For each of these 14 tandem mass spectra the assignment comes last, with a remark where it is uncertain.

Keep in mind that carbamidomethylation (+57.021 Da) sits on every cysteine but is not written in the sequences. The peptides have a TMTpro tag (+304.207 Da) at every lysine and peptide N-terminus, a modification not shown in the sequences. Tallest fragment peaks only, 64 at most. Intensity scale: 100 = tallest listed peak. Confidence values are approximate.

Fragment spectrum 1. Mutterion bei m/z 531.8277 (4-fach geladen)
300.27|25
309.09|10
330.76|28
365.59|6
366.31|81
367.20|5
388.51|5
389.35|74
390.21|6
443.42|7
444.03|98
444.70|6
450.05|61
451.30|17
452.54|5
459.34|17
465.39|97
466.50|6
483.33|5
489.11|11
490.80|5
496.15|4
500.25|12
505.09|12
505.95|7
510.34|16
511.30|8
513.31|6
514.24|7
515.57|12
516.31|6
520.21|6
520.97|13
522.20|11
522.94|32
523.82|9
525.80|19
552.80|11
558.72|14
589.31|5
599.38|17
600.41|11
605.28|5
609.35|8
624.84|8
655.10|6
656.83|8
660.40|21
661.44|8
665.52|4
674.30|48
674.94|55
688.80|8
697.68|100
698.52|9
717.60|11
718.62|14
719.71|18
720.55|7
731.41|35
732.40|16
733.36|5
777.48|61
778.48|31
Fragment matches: 609.35 -> y3+, 777.48 -> y5+, 389.35 -> y5++, 697.68 -> y8++, 465.39 -> y8+++, 589.31 -> b4+, 660.40 -> b5+, 731.41 -> b6+, 674.30 -> b9++, 661.44 -> b5+ iso1, 732.40 -> b6+ iso1, 778.48 -> y5+ iso1
Sequence: VAGGAAPSKPASAK
How sure: 0.99
Elemental formula: C76[13C]21H165N19[15N]6O26
Calculated mass: 2123.2884 Da
Precursor error: -3.2 ppm
Intensity explained: 39%
Source protein: Nucleolar and coiled-body phosphoprotein 1 (NOLC1, Q14978)
Protein's organism: Homo sapiens

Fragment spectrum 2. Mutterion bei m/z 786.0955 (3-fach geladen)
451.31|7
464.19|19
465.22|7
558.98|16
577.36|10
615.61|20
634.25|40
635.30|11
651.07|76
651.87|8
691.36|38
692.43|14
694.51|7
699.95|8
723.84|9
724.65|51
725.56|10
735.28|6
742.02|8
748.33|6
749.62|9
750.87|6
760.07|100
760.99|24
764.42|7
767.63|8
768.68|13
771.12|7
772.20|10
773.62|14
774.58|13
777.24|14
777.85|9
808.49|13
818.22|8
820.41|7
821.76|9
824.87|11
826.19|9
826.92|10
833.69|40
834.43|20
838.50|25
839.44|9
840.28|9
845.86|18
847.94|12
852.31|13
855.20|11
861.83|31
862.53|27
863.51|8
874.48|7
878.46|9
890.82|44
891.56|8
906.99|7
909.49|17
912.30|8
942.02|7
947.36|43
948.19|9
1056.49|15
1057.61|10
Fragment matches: 464.19 -> y3+, 577.36 -> y4+, 634.25 -> y5+, 691.36 -> y6+, 838.50 -> y7+, 909.49 -> y8+, 1056.49 -> y9+, 742.02 -> y13++, 826.92 -> y15++, 874.48 -> b6+, 615.61 -> b9++, 651.07 -> b10++, 724.65 -> b11++, 760.07 -> b12++, 833.69 -> b13++, 890.82 -> b15++, 947.36 -> b16++, 820.41 -> y7-H2O+, 465.22 -> y3+ iso1, 635.30 -> y5+ iso1, 692.43 -> y6+ iso1, 839.44 -> y7+ iso1, 1057.61 -> y9+ iso1
Sequence: QLASGLLELAFAFGGLCER
How sure: 0.99
Elemental formula: C100[13C]7H171N25[15N]2O30S
Calculated mass: 2355.2581 Da
Precursor error: +2.8 ppm
Intensity explained: 58%
Source protein: DNA-dependent protein kinase catalytic subunit (PRKDC, P78527)
Protein's organism: Homo sapiens

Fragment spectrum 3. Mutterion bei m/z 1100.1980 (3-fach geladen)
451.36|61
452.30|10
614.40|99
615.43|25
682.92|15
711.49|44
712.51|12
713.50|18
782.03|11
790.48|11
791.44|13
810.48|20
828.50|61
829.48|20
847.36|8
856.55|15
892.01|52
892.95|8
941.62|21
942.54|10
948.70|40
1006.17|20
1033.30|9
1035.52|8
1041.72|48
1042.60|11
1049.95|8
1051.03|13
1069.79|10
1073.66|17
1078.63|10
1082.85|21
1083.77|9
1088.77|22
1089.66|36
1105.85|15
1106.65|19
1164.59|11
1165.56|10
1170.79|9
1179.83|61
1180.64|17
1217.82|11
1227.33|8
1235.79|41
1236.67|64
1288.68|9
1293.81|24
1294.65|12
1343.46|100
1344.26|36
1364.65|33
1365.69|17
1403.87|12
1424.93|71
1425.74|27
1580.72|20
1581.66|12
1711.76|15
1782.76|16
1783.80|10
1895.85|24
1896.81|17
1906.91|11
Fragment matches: 451.36 -> y1+, 614.40 -> y2+, 713.50 -> y3+, 828.50 -> y4+, 941.62 -> y5+, 1088.77 -> y6+, 1217.82 -> y7+, 1288.68 -> y8+, 1403.87 -> y9+, 1035.52 -> b6+, 1164.59 -> b7+, 1364.65 -> b9+, 1580.72 -> b11+, 1711.76 -> b12+, 856.55 -> b12++, 1782.76 -> b13+, 892.01 -> b13++, 1895.85 -> b14+, 948.70 -> b14++, 1006.17 -> b15++, 1041.72 -> b16++, 1179.83 -> b18++, 1343.46 -> b21++, 1424.93 -> b22++, 782.03 -> b11-H2O++, 847.36 -> b12-H2O++, 1170.79 -> b18-H2O++, 1227.33 -> b19-H2O++, 810.48 -> b4+ or y4-H2O+, 1235.79 -> b8+ or b19++, 1293.81 -> b20++ or y20-H2O++, 615.43 -> y2+ iso1, 829.48 -> y4+ iso1, 942.54 -> y5+ iso1, 1165.56 -> b7+ iso1, 1365.69 -> b9+ iso1, 1581.66 -> b11+ iso1, 1783.80 -> b13+ iso1, 1896.81 -> b14+ iso1
Sequence: M[Oxidation]ENDPQEAESEMALDAEFLDVYK
How sure: 0.99
Elemental formula: C130[13C]14H222N28[15N]4O51S2
Calculated mass: 3297.5554 Da
Precursor error: +5.1 ppm
Intensity explained: 70%
Source protein: Rab-like protein 6 (RABL6, Q3YEC7)
Protein's organism: Homo sapiens

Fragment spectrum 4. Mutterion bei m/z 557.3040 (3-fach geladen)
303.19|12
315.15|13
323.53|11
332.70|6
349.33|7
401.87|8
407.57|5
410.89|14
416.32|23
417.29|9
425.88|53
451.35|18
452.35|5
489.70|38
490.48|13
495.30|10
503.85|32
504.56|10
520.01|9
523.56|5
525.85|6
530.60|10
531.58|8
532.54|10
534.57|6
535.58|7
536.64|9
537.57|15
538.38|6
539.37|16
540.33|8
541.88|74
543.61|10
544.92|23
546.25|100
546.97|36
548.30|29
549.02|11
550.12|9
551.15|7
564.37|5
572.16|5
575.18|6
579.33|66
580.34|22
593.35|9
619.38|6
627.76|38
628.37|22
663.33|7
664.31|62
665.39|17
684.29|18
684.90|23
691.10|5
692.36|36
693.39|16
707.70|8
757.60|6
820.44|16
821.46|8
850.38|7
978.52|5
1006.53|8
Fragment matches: 303.19 -> y2+, 416.32 -> y3+, 579.33 -> y4+, 692.36 -> y5+, 820.44 -> y6+, 410.89 -> y6++, 1006.53 -> y7+, 503.85 -> y7++, 539.37 -> y8++, 593.35 -> b3+, 664.31 -> b4+, 850.38 -> b5+, 425.88 -> b5++, 978.52 -> b6+, 489.70 -> b6++, 546.25 -> b7++, 627.76 -> b8++, 684.29 -> b9++, 580.34 -> y4+ iso1, 665.39 -> b4+ iso1, 693.39 -> y5+ iso1, 821.46 -> y6+ iso1
Sequence: SNSAWQIYLQR
How sure: 0.99
Elemental formula: C69[13C]7H117N19[15N]2O21
Calculated mass: 1668.8908 Da
Precursor error: -0.4 ppm
Intensity explained: 55%
Source protein: Misshapen-like kinase 1 (MINK1, Q8N4C8)
Protein's organism: Homo sapiens

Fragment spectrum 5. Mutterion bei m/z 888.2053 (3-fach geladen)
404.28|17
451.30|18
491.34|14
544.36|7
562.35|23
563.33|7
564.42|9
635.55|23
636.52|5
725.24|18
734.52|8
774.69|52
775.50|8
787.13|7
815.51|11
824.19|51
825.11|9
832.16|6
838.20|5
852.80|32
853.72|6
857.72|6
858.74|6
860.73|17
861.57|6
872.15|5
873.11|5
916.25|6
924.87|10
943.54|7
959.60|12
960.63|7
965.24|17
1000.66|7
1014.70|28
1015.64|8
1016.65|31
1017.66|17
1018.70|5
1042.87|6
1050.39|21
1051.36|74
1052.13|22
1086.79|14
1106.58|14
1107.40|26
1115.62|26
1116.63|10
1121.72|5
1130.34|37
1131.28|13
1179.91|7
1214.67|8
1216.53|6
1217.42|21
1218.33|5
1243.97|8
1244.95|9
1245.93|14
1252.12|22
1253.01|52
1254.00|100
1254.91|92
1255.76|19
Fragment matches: 451.30 -> y1+, 564.42 -> y2+, 635.55 -> y3+, 734.52 -> y4+, 959.60 -> y6+, 1016.65 -> y7+, 774.69 -> y9++, 832.16 -> y10++, 860.73 -> y11++, 924.87 -> y12++, 1051.36 -> y15++, 1086.79 -> y16++, 1130.34 -> y17++, 404.28 -> b1+, 491.34 -> b2+, 562.35 -> b3+, 815.51 -> b6+, 943.54 -> b7+, 1000.66 -> b8+, 1115.62 -> b9+, 1214.67 -> b10+, 824.19 -> b11++, 852.80 -> b12++, 1014.70 -> b15++, 1050.39 -> b16++, 1106.58 -> b17++, 544.36 -> b3-H2O+, 725.24 -> y8++ or y16+++, 965.24 -> b14++ or y13-H2O++, 563.33 -> b3+ iso1, 636.52 -> y3+ iso1, 960.63 -> y6+ iso1, 1017.66 -> y7+ iso1, 1116.63 -> b9+ iso1
Sequence: VSAPGVQGDVKGPQVALK
How sure: 0.99
Elemental formula: C101[13C]21H207N25[15N]6O33
Calculated mass: 2661.5999 Da
Precursor error: -2.2 ppm
Intensity explained: 56%
Source protein: Neuroblast differentiation-associated protein AHNAK (AHNAK, Q09666)
Protein's organism: Homo sapiens

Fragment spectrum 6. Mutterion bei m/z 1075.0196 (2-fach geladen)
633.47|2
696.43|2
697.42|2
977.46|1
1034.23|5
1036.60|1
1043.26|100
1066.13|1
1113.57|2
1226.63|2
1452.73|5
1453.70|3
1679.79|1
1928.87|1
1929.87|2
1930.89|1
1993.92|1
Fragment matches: 696.43 -> y6+, 1113.57 -> y9+, 1226.63 -> y10+, 1452.73 -> y12+, 697.42 -> b4+, 1036.60 -> b7+, 1453.70 -> b10+
Sequence: TSGM[Oxidation]PEICQEYSGTLR
How sure: 0.90
Elemental formula: C83[13C]7H146N22[15N]2O32S2
Calculated mass: 2148.0152 Da
Precursor error: +4.4 ppm
Intensity explained: 13%
Source protein: Desmoglein-1 (DSG1, Q02413)
Protein's organism: Homo sapiens

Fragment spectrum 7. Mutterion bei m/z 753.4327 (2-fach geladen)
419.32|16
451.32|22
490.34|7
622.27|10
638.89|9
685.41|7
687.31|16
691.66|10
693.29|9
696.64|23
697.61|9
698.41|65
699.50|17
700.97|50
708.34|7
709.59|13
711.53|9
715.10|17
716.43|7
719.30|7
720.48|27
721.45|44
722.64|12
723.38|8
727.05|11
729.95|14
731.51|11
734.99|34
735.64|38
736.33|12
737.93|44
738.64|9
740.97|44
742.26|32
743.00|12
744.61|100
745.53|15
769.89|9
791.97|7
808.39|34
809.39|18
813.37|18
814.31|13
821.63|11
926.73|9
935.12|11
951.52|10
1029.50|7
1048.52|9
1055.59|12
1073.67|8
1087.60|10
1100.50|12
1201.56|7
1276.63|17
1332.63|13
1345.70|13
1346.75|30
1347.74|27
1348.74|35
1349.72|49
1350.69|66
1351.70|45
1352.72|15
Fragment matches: 451.32 -> y1+, 693.29 -> y3+, 821.63 -> y4+, 1087.60 -> y6+, 419.32 -> b1+, 685.41 -> b3+, 813.37 -> b4+, 1055.59 -> b6+, 744.61 -> p-H2O++
Sequence: NHEQLEK
How sure: 0.90
Elemental formula: C53[13C]14H110N14[15N]4O20
Calculated mass: 1504.8495 Da
Precursor error: +0.9 ppm
Intensity explained: 16%
Source protein: Pericentriolar material 1 protein (PCM1, Q15154)
Protein's organism: Homo sapiens

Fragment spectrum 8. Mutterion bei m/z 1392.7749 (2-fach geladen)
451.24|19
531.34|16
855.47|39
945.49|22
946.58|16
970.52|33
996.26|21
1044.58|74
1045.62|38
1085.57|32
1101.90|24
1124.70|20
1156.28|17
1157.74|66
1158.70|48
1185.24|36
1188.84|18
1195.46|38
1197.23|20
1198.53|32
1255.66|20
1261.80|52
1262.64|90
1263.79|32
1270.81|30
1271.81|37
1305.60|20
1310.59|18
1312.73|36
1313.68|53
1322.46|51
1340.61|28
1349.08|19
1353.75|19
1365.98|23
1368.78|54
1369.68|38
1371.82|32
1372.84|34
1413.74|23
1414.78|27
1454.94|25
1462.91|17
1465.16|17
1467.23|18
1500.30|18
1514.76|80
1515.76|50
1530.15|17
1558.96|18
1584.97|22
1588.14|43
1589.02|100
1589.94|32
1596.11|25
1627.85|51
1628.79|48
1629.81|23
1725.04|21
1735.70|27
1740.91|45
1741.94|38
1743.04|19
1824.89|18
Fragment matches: 451.24 -> y1+, 855.47 -> y4+, 970.52 -> y5+, 1085.57 -> y6+, 1198.53 -> y7+, 1255.66 -> y8+, 1312.73 -> y9+, 1413.74 -> y10+, 1514.76 -> y11+, 1627.85 -> y12+, 1740.91 -> y13+, 531.34 -> b2+, 945.49 -> b7+, 1044.58 -> b8+, 1157.74 -> b9+, 1270.81 -> b10+, 1371.82 -> b11+, 1454.94 -> b12-H2O+, 1558.96 -> a14+, 946.58 -> b7+ iso1, 1045.62 -> b8+ iso1, 1158.70 -> b9+ iso1, 1372.84 -> b11+ iso1, 1515.76 -> y11+ iso1, 1628.79 -> y12+ iso1, 1741.94 -> y13+ iso1
Sequence: ILATGANVILTTGGIDDMCLK
How sure: 0.99
Elemental formula: C109[13C]14H212N26[15N]4O37S2
Calculated mass: 2783.5422 Da
Precursor error: -2.5 ppm
Intensity explained: 45%
Source protein: T-complex protein 1 subunit alpha (TCP1, P17987)
Protein's organism: Homo sapiens

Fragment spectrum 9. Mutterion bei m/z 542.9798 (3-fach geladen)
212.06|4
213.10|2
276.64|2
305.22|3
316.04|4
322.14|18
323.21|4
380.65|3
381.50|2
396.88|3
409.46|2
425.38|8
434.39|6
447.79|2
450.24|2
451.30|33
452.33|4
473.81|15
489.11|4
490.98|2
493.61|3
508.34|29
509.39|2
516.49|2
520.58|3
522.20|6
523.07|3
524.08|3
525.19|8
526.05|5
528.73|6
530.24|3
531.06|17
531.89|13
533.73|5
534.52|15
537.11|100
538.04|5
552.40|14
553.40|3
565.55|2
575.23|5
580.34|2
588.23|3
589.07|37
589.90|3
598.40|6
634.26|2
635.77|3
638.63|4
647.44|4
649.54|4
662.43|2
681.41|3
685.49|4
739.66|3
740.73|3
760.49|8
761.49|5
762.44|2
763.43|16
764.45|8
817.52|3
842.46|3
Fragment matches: 451.30 -> y1+, 552.40 -> y2+, 681.41 -> y3+, 647.44 -> b3+, 760.49 -> b4+, 817.52 -> b5+, 473.81 -> b6++, 589.07 -> b8++, 534.52 -> b2+ or y2-H2O+, 537.11 -> p-H2O+++, 452.33 -> y1+ iso1, 553.40 -> y2+ iso1, 761.49 -> b4+ iso1
Sequence: DNLIGEETK
How sure: 0.99
Elemental formula: C58[13C]14H121N13[15N]4O24
Calculated mass: 1625.9121 Da
Precursor error: +3.3 ppm
Intensity explained: 48%
Source protein: Centrosome and spindle pole-associated protein 1 (CSPP1, Q1MSJ5)
Protein's organism: Homo sapiens

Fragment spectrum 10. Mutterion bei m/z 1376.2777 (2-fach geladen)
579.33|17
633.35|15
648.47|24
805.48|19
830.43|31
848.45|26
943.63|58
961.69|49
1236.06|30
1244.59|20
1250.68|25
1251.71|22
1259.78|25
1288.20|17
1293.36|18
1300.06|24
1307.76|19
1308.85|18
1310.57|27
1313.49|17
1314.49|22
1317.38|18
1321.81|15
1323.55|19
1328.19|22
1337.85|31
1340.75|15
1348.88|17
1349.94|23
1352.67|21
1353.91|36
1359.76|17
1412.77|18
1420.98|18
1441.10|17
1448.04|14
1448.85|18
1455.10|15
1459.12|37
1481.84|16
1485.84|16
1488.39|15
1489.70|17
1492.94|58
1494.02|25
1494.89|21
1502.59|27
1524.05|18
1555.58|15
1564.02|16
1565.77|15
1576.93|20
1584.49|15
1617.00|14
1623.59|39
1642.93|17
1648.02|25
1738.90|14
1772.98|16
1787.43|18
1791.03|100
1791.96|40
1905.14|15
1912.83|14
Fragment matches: 579.33 -> y2+, 805.48 -> y4+, 1492.94 -> y10+, 1791.03 -> y13+, 648.47 -> b3+, 848.45 -> b5+, 961.69 -> b6+, 1259.78 -> b9+, 1617.00 -> b12+, 1772.98 -> y13-H2O+, 830.43 -> b5-H2O+, 943.63 -> b6-H2O+, 1485.84 -> b11-H2O+, 1494.02 -> y10+ iso1, 1791.96 -> y13+ iso1
Sequence: LDDLSLPSNPFLCGILIQK
How sure: 0.90
Elemental formula: C113[13C]14H209N25[15N]4O35S
Calculated mass: 2750.5538 Da
Precursor error: -4.7 ppm
Intensity explained: 35%
Source protein: Zinc finger FYVE domain-containing protein 16 (ZFYVE16, Q7Z3T8)
Protein's organism: Homo sapiens

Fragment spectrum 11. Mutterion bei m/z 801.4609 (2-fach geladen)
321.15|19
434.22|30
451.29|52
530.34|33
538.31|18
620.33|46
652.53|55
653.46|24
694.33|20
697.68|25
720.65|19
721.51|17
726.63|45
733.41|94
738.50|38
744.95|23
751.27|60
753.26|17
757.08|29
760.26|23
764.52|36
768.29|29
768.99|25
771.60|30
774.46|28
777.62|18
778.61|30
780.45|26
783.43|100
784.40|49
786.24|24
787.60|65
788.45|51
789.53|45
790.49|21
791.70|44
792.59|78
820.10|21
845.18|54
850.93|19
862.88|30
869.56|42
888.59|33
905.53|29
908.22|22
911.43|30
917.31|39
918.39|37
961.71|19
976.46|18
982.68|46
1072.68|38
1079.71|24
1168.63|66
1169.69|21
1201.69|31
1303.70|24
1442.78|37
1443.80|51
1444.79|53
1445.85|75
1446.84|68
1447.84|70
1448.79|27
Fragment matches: 530.34 -> y4+, 869.56 -> y7+, 982.68 -> y8+, 1168.63 -> y10+, 434.22 -> b1+, 620.33 -> b3+, 733.41 -> b4+, 1072.68 -> b7+, 1201.69 -> b8+, 792.59 -> p-H2O++, 1169.69 -> y10+ iso1
Sequence: EGELPLEELLR
How sure: 0.98
Elemental formula: C65[13C]7H121N15[15N]2O23
Calculated mass: 1600.8997 Da
Precursor error: +4.7 ppm
Intensity explained: 22%
Source protein: Helicase SRCAP (SRCAP, Q6ZRS2)
Protein's organism: Homo sapiens

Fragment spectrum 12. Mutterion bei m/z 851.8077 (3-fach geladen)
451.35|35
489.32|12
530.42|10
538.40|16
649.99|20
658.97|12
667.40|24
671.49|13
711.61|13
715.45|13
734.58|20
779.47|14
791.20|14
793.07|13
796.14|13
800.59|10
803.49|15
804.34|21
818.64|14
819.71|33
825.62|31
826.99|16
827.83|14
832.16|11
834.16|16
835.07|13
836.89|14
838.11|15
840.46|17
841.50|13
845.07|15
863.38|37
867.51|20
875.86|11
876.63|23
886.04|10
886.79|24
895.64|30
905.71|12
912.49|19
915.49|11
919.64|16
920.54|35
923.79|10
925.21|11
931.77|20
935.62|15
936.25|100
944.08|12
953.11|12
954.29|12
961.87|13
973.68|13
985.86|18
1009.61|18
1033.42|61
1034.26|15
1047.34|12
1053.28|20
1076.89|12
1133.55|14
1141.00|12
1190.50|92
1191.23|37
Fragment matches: 489.32 -> y4+, 803.49 -> y7+, 973.68 -> y9+, 734.58 -> b10++, 791.20 -> b11++, 819.71 -> b12++, 919.64 -> b14++, 1033.42 -> b16++, 1076.89 -> b17++, 1190.50 -> b19++, 715.45 -> b4-NH3+
Sequence: SNILDSICFLLGISNLSQVR
How sure: 0.60

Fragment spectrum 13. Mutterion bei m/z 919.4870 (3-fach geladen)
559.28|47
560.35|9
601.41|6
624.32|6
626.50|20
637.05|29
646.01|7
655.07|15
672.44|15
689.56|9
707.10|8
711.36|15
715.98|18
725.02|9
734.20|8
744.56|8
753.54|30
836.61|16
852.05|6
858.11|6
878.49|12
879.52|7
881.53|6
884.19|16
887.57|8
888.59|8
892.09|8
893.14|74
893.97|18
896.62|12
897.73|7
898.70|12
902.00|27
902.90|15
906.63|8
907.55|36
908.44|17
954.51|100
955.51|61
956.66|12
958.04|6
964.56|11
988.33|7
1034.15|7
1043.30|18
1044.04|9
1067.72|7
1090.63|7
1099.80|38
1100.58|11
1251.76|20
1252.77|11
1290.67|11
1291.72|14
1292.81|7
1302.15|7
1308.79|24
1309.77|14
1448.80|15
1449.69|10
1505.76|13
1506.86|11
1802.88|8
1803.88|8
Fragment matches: 559.28 -> y5+, 672.44 -> y6+, 954.51 -> y10+, 1067.72 -> y11+, 1251.76 -> y13+, 626.50 -> y13++, 1308.79 -> y14+, 655.07 -> y14++, 734.20 -> y16++, 624.32 -> b3+, 711.36 -> b4+, 907.55 -> b6+, 964.56 -> b7+, 1290.67 -> b11+, 689.56 -> b12++, 1448.80 -> b13+, 1505.76 -> b14+, 753.54 -> b14++, 1802.88 -> b17+, 902.00 -> b17++, 1043.30 -> b21++, 1099.80 -> b22++, 715.98 -> b13-H2O++, 744.56 -> b14-H2O++, 836.61 -> b16-H2O++, 893.14 -> b17-H2O++, 1034.15 -> b21-H2O++, 725.02 -> b13++ or y16-H2O++, 1291.72 -> b26++ or y14-NH3+, 560.35 -> y5+ iso1, 908.44 -> b6+ iso1, 955.51 -> y10+ iso1, 1252.77 -> y13+ iso1, 1309.77 -> y14+ iso1, 1449.69 -> b13+ iso1, 1506.86 -> b14+ iso1, 1803.88 -> b17+ iso1
Sequence: MTSSPVGPGTASAGPSLPGGALPTSVR
How sure: 0.90
Elemental formula: C112[13C]7H199N31[15N]2O39S
Calculated mass: 2755.4499 Da
Precursor error: -3.9 ppm
Intensity explained: 74%
Source protein: Nuclear receptor coactivator 6 (NCOA6, Q14686)
Protein's organism: Homo sapiens

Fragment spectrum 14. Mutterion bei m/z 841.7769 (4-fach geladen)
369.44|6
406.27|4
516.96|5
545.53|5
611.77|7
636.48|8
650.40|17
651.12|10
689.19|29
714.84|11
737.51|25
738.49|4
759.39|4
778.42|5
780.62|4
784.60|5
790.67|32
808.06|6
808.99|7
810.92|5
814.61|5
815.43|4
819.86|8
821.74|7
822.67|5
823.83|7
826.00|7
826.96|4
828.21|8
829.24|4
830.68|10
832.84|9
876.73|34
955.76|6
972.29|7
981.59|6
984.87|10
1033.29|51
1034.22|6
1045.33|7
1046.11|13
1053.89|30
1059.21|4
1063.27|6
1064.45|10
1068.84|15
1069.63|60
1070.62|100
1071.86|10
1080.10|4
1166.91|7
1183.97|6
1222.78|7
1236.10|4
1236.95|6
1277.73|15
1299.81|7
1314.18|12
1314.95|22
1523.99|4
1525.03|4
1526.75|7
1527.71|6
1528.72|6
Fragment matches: 1222.78 -> y5+, 984.87 -> y9++, 1033.29 -> y10++, 689.19 -> y10+++, 1166.91 -> y13++, 1314.18 -> y16++, 876.73 -> y16+++, 737.51 -> b1+, 369.44 -> b1++, 516.96 -> b4++, 545.53 -> b5++, 1299.81 -> b7+, 650.40 -> b7++, 790.67 -> b10++, 714.84 -> b12+++, 738.49 -> b1+ iso1
Sequence: KPPTGPLPPSKEPLKEK
How sure: 0.99
Elemental formula: C125[13C]35H268N26[15N]10O39
Calculated mass: 3363.0972 Da
Precursor error: -5.6 ppm
Intensity explained: 34%
Source protein: Protein PRRC2A (PRRC2A, P48634)
Protein's organism: Homo sapiens

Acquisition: The analysed material came from Homo sapiens. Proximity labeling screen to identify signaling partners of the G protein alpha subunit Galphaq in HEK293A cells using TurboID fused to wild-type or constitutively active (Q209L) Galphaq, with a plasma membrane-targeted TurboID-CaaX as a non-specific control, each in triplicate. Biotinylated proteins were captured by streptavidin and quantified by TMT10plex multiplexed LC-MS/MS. Recorded for this sample: strain: HEK293A; material: cells; extract: streptavidin pulldown of biotinylated proteins; multiplexed conditions: Galphaq(Q209L)-TurboID, Galphaq(wild type)-TurboID, TurboID-CaaX control. Proteins were subjected to digestion with trypsin. Instrument = Orbitrap Fusion; fragmentation = CID. The fragment scans are low resolution (about ±0.5 m/z).